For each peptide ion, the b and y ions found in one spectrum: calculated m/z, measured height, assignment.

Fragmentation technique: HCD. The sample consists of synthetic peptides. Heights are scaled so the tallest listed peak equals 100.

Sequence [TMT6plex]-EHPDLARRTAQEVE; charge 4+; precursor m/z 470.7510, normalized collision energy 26
148.060; 28 <y1> / 247.129; 3 <y2> / 248.639; 11 <b2²⁺> / 354.679; 3 <b4²⁺> / 359.213; 10 <b1>
402.230; 7 <b8³⁺> / 462.244; 24 <y12³⁺> / 496.272; 39 <b2> / 502.278; 4 <b11³⁺> / 545.292; 100 <b12³⁺>
578.315; 61 <b13³⁺> / 586.823; 4 <y10²⁺> / 644.336; 3 <y11²⁺> / 692.863; 16 <y12²⁺> / 708.351; 2 <b4>

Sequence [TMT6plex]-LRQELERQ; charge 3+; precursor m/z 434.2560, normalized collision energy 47
147.076; 25 <y1> / 250.181; 43 <b2²⁺> / 303.178; 27 <y2> / 314.211; 25 <b3²⁺> / 343.254; 75 <b1>
378.732; 100 <b4²⁺> / 432.220; 24 <y3> / 499.355; 29 <b2> / 499.795; 11 <b6²⁺> / 545.304; 23 <y4>
674.347; 33 <y5>

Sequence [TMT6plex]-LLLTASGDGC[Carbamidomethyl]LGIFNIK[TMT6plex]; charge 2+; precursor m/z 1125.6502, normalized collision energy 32
343.254; 79 <b1> / 376.276; 94 <y1> / 456.338; 97 <b2> / 489.360; 36 <y2> / 569.422; 100 <b3>
603.403; 46 <y3> / 670.470; 67 <b4> / 741.507; 48 <b5> / 750.471; 58 <y4> / 828.539; 40 <b6>
863.555; 10 <y5> / 885.561; 10 <b7> / 920.577; 40 <y6> / 1000.588; 69 <b8> / 1033.661; 13 <y7>
1057.609; 8 <b9> / 1193.691; 6 <y8> / 1217.640; 16 <b10> / 1250.713; 53 <y9> / 1330.724; 12 <b11>
1365.740; 5 <y10> / 1387.745; 18 <b12> / 1422.761; 14 <y11> / 1500.829; 9 <b13> / 1580.830; 10 <y13>
1681.878; 11 <y14>

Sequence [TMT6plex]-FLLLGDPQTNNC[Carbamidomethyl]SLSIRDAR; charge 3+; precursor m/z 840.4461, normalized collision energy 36
175.119; 9 <y1> / 246.156; 55 <y2> / 361.183; 3 <y3> / 377.239; 14 <b1> / 490.323; 17 <b2>
539.277; 1 <y9²⁺> / 596.299; 1 <y10²⁺> / 603.407; 20 <b3> / 703.844; 2 <y12²⁺> / 716.491; 10 <b4>
773.512; 5 <b5> / 816.400; 100 <y14²⁺> / 888.539; 60 <b6> / 902.424; 2 <y16²⁺> / 917.516; 1 <y8>
958.966; 3 <y17²⁺> / 1015.508; 3 <y18²⁺> / 1072.050; 3 <y19²⁺> / 1113.651; 2 <b8> / 1137.591; 15 <b18²⁺>
1173.110; 2 <b19²⁺> / 1214.698; 1 <b9>

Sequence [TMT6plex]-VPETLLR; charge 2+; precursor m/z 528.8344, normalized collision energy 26
175.119; 50 <y1> / 329.239; 100 <b1> / 502.335; 25 <y4> / 555.334; 25 <b3> / 728.430; 100 <y6>
769.466; 25 <b5> / 882.550; 25 <b6>

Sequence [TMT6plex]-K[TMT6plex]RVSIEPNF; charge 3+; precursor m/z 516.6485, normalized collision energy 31
166.086; 19 <y1> / 280.129; 3 <y2> / 372.268; 1 <b2²⁺> / 377.182; 8 <y3> / 465.318; 3 <b4²⁺>
521.860; 7 <b5²⁺> / 586.382; 100 <b6²⁺> / 634.908; 6 <b7²⁺> / 691.930; 94 <b8²⁺>

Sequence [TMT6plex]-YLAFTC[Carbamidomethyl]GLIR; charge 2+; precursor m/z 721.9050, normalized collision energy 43
175.119; 100 <y1> / 288.203; 8 <y2> / 393.234; 85 <b1> / 401.287; 5 <y3> / 458.309; 15 <y4>
506.318; 51 <b2> / 577.355; 85 <b3> / 618.339; 12 <y5> / 719.387; 12 <y6> / 724.423; 43 <b4>
825.471; 19 <b5> / 866.455; 16 <y7> / 937.492; 27 <y8> / 985.501; 8 <b6> / 1042.523; 32 <b7>
1050.576; 29 <y9> / 1155.607; 5 <b8> / 1268.691; 8 <b9>

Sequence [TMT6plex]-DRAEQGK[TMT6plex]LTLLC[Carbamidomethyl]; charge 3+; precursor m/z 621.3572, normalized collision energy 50
179.048; 100 <y1> / 251.153; 18 <b2²⁺> / 292.133; 14 <y2> / 345.197; 27 <b1> / 351.193; 11 <b4²⁺>
443.733; 9 <b6²⁺> / 501.298; 8 <b2> / 572.335; 5 <b3> / 622.362; 11 <b7²⁺> / 678.904; 4 <b8²⁺>
701.378; 12 <b4> / 829.437; 4 <b5> / 886.458; 23 <b6>

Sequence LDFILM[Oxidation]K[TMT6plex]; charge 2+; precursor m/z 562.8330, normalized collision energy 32
229.118; 36 <b2> / 375.243; 7 <y4²⁺> / 376.187; 89 <b3> / 376.276; 52 <y1> / 448.777; 7 <y5²⁺>
489.271; 14 <b4> / 523.311; 81 <y2> / 602.355; 1 <b5> / 636.395; 100 <y3> / 749.479; 15 <y4>
896.548; 3 <y5> / 1011.575; 2 <y6>

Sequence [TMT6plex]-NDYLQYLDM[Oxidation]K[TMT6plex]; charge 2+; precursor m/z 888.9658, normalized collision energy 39
344.213; 23 <b1> / 376.276; 26 <y1> / 459.240; 100 <b2> / 523.311; 11 <y2> / 622.303; 39 <b3>
638.338; 2 <y3> / 735.387; 26 <b4> / 751.422; 2 <y4> / 863.446; 30 <b5> / 914.485; 1 <y5>
1026.509; 13 <b6> / 1139.593; 6 <b7> / 1254.620; 15 <b8>

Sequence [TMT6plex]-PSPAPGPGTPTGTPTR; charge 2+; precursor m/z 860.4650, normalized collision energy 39
175.119; 23 <y1> / 276.167; 1 <y2> / 327.223; 4 <b1> / 373.219; 16 <y3> / 414.255; 100 <b2>
474.267; 3 <y4> / 492.759; 2 <y10²⁺> / 511.308; 4 <b3> / 531.289; 8 <y5> / 569.796; 6 <y12²⁺>
582.345; 81 <b4> / 605.315; 1 <y13²⁺> / 632.336; 2 <y6> / 729.389; 26 <y7> / 736.419; 18 <b6>
830.437; 5 <y8> / 887.458; 3 <y9> / 890.493; 7 <b8> / 984.511; 11 <y10> / 991.541; 18 <b9>
1041.532; 7 <y11> / 1138.585; 45 <y12> / 1189.641; 2 <b11> / 1209.622; 6 <y13> / 1306.675; 32 <y14>
1347.711; 4 <b13> / 1393.707; 9 <y15> / 1545.811; 5 <b15>